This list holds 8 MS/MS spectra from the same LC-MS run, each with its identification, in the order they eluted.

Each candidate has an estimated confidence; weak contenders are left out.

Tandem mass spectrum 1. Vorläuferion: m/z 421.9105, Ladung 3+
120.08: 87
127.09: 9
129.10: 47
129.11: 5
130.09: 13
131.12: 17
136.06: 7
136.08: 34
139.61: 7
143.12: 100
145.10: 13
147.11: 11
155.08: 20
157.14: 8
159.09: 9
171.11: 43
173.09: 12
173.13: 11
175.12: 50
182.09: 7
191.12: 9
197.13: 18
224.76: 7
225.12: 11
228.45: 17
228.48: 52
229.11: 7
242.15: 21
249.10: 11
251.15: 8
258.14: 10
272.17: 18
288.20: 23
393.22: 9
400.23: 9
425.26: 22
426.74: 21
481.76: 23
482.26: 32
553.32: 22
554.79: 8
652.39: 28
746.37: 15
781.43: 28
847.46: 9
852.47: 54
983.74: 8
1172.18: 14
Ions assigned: 143.12 a2+, 171.11 b2+, 175.12 y1+, 242.15 LQ internal, 251.15 HL internal, 288.20 y2+, 425.26 y3+, 426.74 y7++, 481.76 y8-H2O++, 482.26 y8-NH3++, 553.32 y4+, 652.39 y5+, 781.43 y6+, 852.47 y7+
Hits:
- AVLQAEVQHLR, 0.99
Modifications: none | Formula: C55H94N18O16 | Calculated mass: 1262.7095 Da | Precursor neutral mass: 1262.710 Da | Order taken from the database: A1-V2, L3-Q4

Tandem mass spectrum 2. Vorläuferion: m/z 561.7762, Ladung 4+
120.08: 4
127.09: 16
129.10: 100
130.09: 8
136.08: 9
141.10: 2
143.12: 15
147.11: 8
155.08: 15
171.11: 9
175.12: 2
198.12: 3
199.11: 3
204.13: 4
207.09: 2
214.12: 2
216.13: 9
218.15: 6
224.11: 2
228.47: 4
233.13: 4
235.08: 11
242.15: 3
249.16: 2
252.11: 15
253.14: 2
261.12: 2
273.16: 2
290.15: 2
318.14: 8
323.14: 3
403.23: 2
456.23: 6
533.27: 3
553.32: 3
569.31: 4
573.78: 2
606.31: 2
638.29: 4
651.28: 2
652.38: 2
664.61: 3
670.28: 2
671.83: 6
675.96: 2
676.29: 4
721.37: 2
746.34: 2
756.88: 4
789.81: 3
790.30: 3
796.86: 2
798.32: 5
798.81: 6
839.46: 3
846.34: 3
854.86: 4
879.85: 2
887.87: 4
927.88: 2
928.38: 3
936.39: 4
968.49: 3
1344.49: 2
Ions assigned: 175.12 y1+, 233.13 b4-NH3++, 553.32 b5+, 573.78 y11++, 638.29 y12++, 652.38 b6+, 746.34 y14++, 796.86 y15++
Hits:
- DRLPAVTSEEGGVAERDASER, 0.90
Modifications: none | Formula: C90H150N30O37 | Calculated mass: 2243.0778 Da | Precursor neutral mass: 2243.076 Da | Order taken from the database: D1-A5, S8-E9, G11-E20
Further peaks fit a co-eluting peptide: GIAVMDKEGNVLGHSR/3 at m/z 561.63, with 171.11 b2+, 242.15 b3+, 456.23 y4+, 569.31 y5+, 968.49 y9+

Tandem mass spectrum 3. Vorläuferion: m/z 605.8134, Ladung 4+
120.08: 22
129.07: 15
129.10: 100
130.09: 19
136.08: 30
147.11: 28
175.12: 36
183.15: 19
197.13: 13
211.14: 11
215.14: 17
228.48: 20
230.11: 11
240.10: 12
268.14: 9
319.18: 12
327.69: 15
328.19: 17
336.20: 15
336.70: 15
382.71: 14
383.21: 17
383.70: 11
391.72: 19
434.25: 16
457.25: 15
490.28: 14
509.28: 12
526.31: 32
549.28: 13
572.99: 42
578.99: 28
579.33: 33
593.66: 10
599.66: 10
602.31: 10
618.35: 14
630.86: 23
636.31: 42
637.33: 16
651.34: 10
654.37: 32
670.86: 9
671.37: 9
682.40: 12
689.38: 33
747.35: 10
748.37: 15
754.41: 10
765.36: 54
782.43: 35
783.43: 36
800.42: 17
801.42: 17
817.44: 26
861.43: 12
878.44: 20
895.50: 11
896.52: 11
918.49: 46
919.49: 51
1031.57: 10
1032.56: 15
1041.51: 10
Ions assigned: 175.12 y1+, 434.25 y3+, 549.28 y4+, 636.31 y5+, 682.40 b6+, 747.35 y6-H2O+, 748.37 y13++, 765.36 y6+, 878.44 y7+, 1041.51 y18++
Hits:
- KPITEIQDSKDSSLLESDMKR, 0.90
Modifications: none | Formula: C101H174N28O38S | Calculated mass: 2419.2265 Da | Precursor neutral mass: 2419.224 Da | Order taken from the database: K1-I3, T4-I6, Q7-D8, S9-L14, M19-K20
Further peaks fit a co-eluting peptide: QRLQQQLTQAQETLK/3 at m/z 605.00, with 147.11 y1+, 490.28 y4+, 526.31 b4+, 618.35 y5+, 654.37 b5+, 689.38 y6+, 782.43 b6+, 817.44 y7+, 918.49 y8+, 1031.57 y9+

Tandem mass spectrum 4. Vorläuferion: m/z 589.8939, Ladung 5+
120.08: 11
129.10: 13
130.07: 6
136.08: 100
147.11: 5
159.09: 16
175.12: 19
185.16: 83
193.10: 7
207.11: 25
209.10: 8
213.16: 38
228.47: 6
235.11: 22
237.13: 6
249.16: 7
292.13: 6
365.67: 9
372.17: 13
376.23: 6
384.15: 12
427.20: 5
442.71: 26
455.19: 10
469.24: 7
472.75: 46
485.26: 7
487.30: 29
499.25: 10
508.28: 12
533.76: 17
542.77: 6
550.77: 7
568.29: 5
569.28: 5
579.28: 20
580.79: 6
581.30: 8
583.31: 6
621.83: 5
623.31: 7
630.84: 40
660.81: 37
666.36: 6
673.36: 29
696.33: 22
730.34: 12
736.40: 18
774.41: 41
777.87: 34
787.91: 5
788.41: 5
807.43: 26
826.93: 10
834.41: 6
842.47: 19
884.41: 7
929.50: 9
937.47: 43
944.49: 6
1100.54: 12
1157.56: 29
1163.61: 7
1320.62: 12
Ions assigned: 159.09 W immonium, 175.12 y1+, 237.13 b2+, 365.67 b9++, 442.71 b11++, 499.25 b12++, 533.76 b13-H2O++, 542.77 b13++, 569.28 b14-H2O++, 630.84 y12++, 666.36 y13++, 730.34 b9+, 787.91 y15++, 788.41 y15++ isotope, 842.47 y8+, 884.41 b11+, 929.50 y9+, 1163.61 y11+
Hits:
- VHGHGGAGGPGLSASEGWAPPHSPPSVLSSR, 0.90
Modifications: none | Formula: C128H193N41O40 | Calculated mass: 2944.4329 Da | Precursor neutral mass: 2944.433 Da | Order taken from the database: V1-H2, G3-G9, P10-G11, A14-E16, G17-W18, P21-H22, P24-S30
Further peaks fit a co-eluting peptide: VLYAYGYYTGEPSKR/3 at m/z 589.63, with 213.16 b2+, 376.23 b3+, 487.30 y4+, 673.36 y6+, 774.41 y7+, 937.47 y8+, 1100.54 y9+, 1157.56 y10+, 1320.62 y11+

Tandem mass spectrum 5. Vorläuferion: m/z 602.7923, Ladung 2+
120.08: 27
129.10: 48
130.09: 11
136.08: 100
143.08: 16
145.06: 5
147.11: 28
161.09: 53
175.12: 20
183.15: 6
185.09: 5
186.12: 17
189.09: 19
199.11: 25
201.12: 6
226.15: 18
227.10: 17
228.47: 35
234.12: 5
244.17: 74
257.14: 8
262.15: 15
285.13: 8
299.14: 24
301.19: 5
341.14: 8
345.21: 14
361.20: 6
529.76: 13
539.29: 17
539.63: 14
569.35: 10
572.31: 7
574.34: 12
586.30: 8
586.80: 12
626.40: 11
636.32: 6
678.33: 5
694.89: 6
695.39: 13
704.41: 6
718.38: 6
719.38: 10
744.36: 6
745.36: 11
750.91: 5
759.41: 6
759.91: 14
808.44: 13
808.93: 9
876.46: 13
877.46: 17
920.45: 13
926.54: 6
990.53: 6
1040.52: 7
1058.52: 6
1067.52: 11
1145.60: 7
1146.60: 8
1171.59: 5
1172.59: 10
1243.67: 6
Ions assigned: 120.08 F immonium, 175.12 y1+, 257.14 a2+, 262.15 y2+, 285.13 b2+, 678.33 y6+, 920.45 y8+, 1067.52 y9+
Hits:
- HFELMIGDSR, 0.90
Modifications: none | Formula: C52H81N15O16S | Calculated mass: 1203.5706 Da | Precursor neutral mass: 1203.570 Da | Order taken from the database: E3-L4, M5-D8

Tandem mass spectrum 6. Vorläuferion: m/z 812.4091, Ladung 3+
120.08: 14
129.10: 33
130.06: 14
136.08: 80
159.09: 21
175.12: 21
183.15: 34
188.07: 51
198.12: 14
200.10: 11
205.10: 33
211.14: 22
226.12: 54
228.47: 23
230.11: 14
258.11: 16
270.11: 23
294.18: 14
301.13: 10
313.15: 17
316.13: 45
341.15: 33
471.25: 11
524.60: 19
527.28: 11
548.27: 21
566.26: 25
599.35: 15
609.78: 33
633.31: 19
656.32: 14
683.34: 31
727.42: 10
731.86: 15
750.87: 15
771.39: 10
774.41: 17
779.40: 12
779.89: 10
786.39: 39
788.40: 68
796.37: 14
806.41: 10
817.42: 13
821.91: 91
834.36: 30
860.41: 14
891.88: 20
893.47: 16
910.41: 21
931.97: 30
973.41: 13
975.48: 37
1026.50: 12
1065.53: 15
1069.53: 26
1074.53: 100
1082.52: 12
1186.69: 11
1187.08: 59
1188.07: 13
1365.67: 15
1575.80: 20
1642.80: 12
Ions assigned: 159.09 W immonium, 205.10 y1+, 316.13 y2-H2O+, 471.25 b5+, 527.28 PISTQ internal, 599.35 b6+, 656.32 PISTQE internal, 683.34 b13++, 731.86 b14++, 779.40 b15-H2O++, 779.89 b15-NH3++, 788.40 b15++, 806.41 precursor-H2O+++, 860.41 y7+, 893.47 b17++, 1065.53 b10-NH3+, 1365.67 b13+, 1575.80 b15+
Hits:
- KAAAEKPEEQGPEPLPISTQEW, 0.90
Modifications: none | Formula: C108H167N27O37 | Calculated mass: 2434.2016 Da | Precursor neutral mass: 2434.205 Da | Order taken from the database: K1-E5, P7-E13, P16-I17, S18-E21

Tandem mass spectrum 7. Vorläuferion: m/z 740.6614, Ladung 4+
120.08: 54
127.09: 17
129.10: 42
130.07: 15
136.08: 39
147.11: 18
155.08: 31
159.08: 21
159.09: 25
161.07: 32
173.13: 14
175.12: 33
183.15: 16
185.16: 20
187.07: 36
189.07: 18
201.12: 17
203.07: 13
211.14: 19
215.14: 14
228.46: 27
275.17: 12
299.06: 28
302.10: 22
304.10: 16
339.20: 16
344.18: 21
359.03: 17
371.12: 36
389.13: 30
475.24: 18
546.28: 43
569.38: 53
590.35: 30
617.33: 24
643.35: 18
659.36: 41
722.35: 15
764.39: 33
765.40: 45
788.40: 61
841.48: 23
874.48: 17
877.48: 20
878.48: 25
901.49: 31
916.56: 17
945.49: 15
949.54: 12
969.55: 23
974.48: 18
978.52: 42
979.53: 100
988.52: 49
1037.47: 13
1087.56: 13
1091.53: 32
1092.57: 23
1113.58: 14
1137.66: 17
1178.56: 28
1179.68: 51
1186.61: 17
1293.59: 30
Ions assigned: 120.08 F immonium, 159.09 W immonium, 173.13 a2+, 175.12 y1+, 201.12 b2+, 569.38 y5+, 874.48 y16++, 916.56 y8+, 945.49 b8+, 1113.58 b10+
Hits:
- LSAFRPWSPAVSASEKELSPHLPALIR, 0.90
Modifications: none | Formula: C136H215N37O37 | Calculated mass: 2958.6080 Da | Precursor neutral mass: 2958.616 Da | Order taken from the database: L1-S2, A3-S8, P9-A10, S12-S19, P20-L22, P23-I26
Further peaks fit a co-eluting peptide: GMDSCSLEIANWR/2 at m/z 741.33, with 189.07 b2+, 304.10 b3+, 475.24 y3+, 546.28 y4+, 659.36 y5+, 788.40 y6+, 901.49 y7+, 988.52 y8+, 1091.53 y9+, 1178.56 y10+, 1293.59 y11+

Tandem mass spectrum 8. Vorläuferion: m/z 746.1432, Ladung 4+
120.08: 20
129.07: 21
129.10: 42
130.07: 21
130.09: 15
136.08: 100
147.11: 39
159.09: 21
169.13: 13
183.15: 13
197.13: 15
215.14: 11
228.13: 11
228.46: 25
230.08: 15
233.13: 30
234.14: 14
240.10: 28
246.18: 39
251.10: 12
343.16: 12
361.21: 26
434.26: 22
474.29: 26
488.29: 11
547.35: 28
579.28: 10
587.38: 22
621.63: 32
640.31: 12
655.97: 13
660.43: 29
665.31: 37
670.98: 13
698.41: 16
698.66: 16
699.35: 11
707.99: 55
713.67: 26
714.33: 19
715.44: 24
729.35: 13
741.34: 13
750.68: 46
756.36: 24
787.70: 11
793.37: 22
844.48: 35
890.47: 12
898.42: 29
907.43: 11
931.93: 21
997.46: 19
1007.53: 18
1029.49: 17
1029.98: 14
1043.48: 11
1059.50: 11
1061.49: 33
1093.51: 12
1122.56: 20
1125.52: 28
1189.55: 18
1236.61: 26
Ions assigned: 129.10 y1-H2O+, 130.09 y1-NH3+, 147.11 y1+, 215.14 a2+, 234.14 y2+, 434.26 y4+, 547.35 y5+, 660.43 y6+, 699.35 b6-NH3+, 898.42 b15++, 1043.48 b9+
Hits:
- EIMKVDPDDLPRQEELADNLLISLSK, 0.90
Modifications: none | Formula: C129H217N33O45S | Calculated mass: 2980.5427 Da | Precursor neutral mass: 2980.544 Da | Order taken from the database: E1-D9, L10-E15, L16-L20, S23-L24

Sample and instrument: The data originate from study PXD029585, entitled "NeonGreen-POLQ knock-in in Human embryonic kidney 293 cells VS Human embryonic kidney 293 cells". Organism(s): Homo sapiens. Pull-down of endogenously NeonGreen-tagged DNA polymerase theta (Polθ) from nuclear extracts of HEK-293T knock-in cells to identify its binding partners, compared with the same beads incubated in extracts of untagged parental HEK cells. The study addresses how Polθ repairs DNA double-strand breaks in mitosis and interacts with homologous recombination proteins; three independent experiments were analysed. Sample details: strain: HEK-293T; material: nuclear extract; extract: mNeonGreen-Trap immunoprecipitation. Protease: trypsin. Spectra from Orbitrap Exploris 480, fragmentation method HCD.